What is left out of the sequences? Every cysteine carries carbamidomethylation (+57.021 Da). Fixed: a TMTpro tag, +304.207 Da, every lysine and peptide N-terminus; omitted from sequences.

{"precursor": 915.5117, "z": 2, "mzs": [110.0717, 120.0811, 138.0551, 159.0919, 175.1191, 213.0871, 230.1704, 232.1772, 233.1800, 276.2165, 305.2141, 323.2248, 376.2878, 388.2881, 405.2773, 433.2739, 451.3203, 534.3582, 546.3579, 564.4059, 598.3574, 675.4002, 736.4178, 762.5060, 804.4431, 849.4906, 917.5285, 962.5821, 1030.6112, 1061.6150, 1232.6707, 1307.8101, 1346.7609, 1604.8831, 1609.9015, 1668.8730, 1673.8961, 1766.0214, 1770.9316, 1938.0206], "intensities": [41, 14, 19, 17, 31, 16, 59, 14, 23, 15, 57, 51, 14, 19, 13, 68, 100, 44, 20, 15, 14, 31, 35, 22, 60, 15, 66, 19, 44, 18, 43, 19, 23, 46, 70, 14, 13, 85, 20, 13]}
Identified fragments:
  451.32 y1 +K
  598.36 y2 +M[+15.9949]
  433.27 b1 +Q
  546.36 b2 +L
  675.40 b3 +E
  804.44 b4 +E
  917.53 b5 +L
  1030.61 b6 +L
  1232.67 b8 +SD
  534.36 y2-CH4SO
  736.42 y4-CH4SO
  962.58 y6-CH4SO
  405.28 a1
  305.21 intact tag
Suggested sequence: QLEELLSDM[+15.9949]K (0.99)
Modified residues: oxidation on M9
Elemental formula: C67[13C]14H138N14[15N]4O26S
Precursor error: -0.7 ppm
Matched intensity: 47%
Cleavages seen: 8 of 9
Residues the ladder does not order: S7-D8

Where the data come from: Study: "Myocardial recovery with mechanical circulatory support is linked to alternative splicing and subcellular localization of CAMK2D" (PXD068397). Source species: Homo sapiens. Cleaved with trypsin. Instrument | Q Exactive HF-X. Fragment m/z values are singly charged equivalents where a charge could be assigned, and as recorded otherwise.